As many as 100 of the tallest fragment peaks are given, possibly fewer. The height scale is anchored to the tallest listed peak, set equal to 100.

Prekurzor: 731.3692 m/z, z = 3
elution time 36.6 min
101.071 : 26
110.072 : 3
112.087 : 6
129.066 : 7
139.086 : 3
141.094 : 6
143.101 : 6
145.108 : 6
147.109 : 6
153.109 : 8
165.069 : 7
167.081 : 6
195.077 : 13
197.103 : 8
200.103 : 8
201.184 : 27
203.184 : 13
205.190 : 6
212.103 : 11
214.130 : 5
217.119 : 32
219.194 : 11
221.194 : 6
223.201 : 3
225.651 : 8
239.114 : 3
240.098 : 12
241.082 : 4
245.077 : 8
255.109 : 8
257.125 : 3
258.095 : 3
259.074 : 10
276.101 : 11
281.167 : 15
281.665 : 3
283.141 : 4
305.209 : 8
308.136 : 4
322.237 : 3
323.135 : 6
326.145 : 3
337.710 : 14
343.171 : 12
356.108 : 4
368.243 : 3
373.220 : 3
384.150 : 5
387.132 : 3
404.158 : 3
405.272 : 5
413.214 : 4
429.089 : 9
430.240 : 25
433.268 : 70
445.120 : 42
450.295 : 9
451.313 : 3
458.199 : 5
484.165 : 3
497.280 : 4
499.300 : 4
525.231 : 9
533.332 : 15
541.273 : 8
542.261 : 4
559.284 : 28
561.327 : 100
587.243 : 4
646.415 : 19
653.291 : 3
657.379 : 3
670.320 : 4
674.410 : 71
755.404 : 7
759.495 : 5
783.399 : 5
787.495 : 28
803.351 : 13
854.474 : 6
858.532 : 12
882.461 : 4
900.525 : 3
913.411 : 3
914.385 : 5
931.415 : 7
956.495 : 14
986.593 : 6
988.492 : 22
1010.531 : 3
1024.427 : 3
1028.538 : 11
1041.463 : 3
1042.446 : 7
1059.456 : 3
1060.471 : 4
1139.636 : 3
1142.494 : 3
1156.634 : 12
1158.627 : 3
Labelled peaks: [(217.119, "y2 +PT"), (373.220, "y3 +R"), (430.240, "y4 +G"), (559.284, "y5 +E"), (803.351, "y7 +ED"), (931.415, "y8 +Q"), (1059.456, "y9 +Q"), (433.268, "b1 +[iTRAQ8plex]-Q"), (561.327, "b2 +Q"), (674.410, "b3 +L"), (787.495, "b4 +I"), (858.532, "b5 +A"), (986.593, "b6 +Q"), (988.492, "b14 2+"), (413.214, "y4-NH3"), (541.273, "y5-H2O"), (542.261, "y5-NH3"), (913.411, "y8-H2O"), (914.385, "y8-NH3"), (1041.463, "y9-H2O"), (1042.446, "y9-NH3"), (1142.494, "y10-CH4SO"), (657.379, "b3-NH3"), (405.272, "a1"), (533.332, "a2"), (646.415, "a3"), (759.495, "a4"), (200.103, "AQ internal"), (214.130, "GR internal"), (245.077, "ED internal"), (257.125, "QQ internal"), (276.101, "QM[Oxidation] internal"), (343.171, "EGR internal"), (404.158, "QM[Oxidation]Q internal"), (458.199, "DEGR internal"), (101.071, "Q immonium"), (112.087, "R-NH3 immonium"), (305.209, "whole tag"), (1060.471, "y9 M+1")]
Sequences that fit:
* [iTRAQ8plex]-QQLIAQM[Oxidation]QQEDEGRPT (firm)
Modifications: an iTRAQ 8-plex tag on the N-terminus and oxidation on M7; Chemical formula: C83[13C]7H150N27[15N]O33S; Theoretical neutral mass: 2191.0846 Da; Precursor error: +0.5 ppm; Bonds covered: 13 of 15; Protein: DnaJ homolog subfamily C member 17 (Dnajc17, D3ZSC8); Protein positions: 288-303

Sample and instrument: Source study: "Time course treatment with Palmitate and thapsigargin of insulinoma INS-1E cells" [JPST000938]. Sample organism: Rattus rattus. Sample details: material: INS-1E insulinoma cells; strain: INS-1E. The proteins were cleaved with trypsin. For these measurements the instrument was LTQ Orbitrap Velos and fragmentation was done by HCD.